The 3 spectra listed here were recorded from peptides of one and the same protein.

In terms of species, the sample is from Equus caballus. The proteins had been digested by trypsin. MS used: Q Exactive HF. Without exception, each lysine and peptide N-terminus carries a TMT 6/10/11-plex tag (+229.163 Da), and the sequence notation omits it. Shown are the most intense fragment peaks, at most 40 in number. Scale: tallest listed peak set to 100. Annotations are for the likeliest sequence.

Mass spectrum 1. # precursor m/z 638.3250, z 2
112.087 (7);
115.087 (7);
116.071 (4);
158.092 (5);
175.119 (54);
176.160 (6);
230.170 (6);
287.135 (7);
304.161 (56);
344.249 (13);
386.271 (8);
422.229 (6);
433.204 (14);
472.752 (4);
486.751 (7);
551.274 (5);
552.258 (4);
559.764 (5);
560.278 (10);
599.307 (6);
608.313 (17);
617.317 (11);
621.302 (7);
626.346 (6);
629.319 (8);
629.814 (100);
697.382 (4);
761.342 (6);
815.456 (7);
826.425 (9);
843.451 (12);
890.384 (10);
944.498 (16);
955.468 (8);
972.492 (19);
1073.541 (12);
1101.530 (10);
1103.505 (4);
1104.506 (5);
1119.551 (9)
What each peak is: 175.119 y1+ +R | 304.161 y2+ +E | 433.204 y3+ +E | 761.342 y6+ +QAE | 890.384 y7+ +E | 386.271 b1+ +R | 843.451 b5+ | 422.229 b5++ | 972.492 b6+ +E | 486.751 b6++ | 1101.530 b7+ +E | 551.274 b7++ | 158.092 y1-NH3+ | 287.135 y2-NH3+ | 626.346 b3-NH3+ | 697.382 b4-NH3+ | 826.425 b5-NH3+ | 955.468 b6-NH3+ | 815.456 a5+ | 944.498 a6+ | 1073.541 a7+ | 629.319 precursor-H2O++ | 629.814 precursor-NH3++ | 112.087 Imm-R-NH3 | 230.170 whole tag
Suggested sequence: REQAEEER
Conf.: high

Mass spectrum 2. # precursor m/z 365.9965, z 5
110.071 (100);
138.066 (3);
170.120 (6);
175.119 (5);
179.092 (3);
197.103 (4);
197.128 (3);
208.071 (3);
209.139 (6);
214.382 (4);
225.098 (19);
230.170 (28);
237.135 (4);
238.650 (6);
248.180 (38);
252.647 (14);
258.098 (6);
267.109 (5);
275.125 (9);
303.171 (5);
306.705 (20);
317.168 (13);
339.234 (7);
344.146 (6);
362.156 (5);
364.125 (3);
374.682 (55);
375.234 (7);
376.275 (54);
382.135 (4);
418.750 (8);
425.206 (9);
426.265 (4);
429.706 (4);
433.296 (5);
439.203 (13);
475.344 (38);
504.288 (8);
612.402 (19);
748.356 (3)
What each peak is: 376.275 y1+ +K | 475.344 y2+ +V | 612.402 y3+ +H | 306.705 y3++ | 375.234 y4++ +H | 418.750 y5++ +S | 504.288 b2+ +HH | 252.647 b2++ | 317.168 b3++ +E | 748.356 b4+ +D | 374.682 b4++ | 439.203 b5++ +E | 339.234 a1+ | 197.103 internal-SH-CO | 209.139 internal-HV-CO | 225.098 internal-SH | 237.135 internal-HV | 267.109 internal-HE | 275.125 internal-HH | 344.146 internal-SHH-H2O | 362.156 internal-SHH | 364.125 internal-HED-H2O | 382.135 internal-HED | 110.071 Imm-H | 230.170 whole tag
Suggested sequence: HHEDEISHHVK
Conf.: high

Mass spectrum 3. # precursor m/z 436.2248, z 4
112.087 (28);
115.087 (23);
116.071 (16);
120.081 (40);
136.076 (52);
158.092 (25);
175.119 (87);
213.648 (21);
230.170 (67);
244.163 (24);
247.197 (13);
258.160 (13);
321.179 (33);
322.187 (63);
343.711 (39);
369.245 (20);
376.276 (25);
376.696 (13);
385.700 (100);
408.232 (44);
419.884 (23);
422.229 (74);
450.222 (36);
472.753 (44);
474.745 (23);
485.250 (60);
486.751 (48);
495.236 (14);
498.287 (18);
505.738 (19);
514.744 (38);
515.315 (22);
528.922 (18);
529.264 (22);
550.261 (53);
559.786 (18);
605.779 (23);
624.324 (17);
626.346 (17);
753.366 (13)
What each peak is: 175.119 y1+ +R | 322.187 y2+ +F | 485.250 y3+ +Y | 321.179 y4++ +R | 385.700 y5++ +E | 450.222 y6++ +E | 514.744 y7++ +E | 550.261 y8++ +A | 515.315 b2+ +RE | 258.160 b2++ | 422.229 b5++ +QAE | 486.751 b6++ +E | 419.884 b8+++ +ER | 158.092 y1-NH3+ | 624.324 y4-NH3+ | 753.366 y5-NH3+ | 376.696 y5-H2O++ | 505.738 y7-H2O++ | 605.779 y9-NH3++ | 498.287 b2-NH3+ | 626.346 b3-NH3+ | 112.087 Imm-R-NH3 | 120.081 Imm-F | 136.076 Imm-Y | 230.170 whole tag
Suggested sequence: REQAEEERYFR
Conf.: high

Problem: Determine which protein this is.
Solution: ATPase inhibitor, mitochondrial (ATP5IF1, F6ZXT0).

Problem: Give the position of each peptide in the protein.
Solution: REQAEEER (50-57), REQAEEERYFR (50-60), HHEDEISHHVK (73-83).

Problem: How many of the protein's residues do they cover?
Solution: They account for 22 of the protein's 108 residues (20%).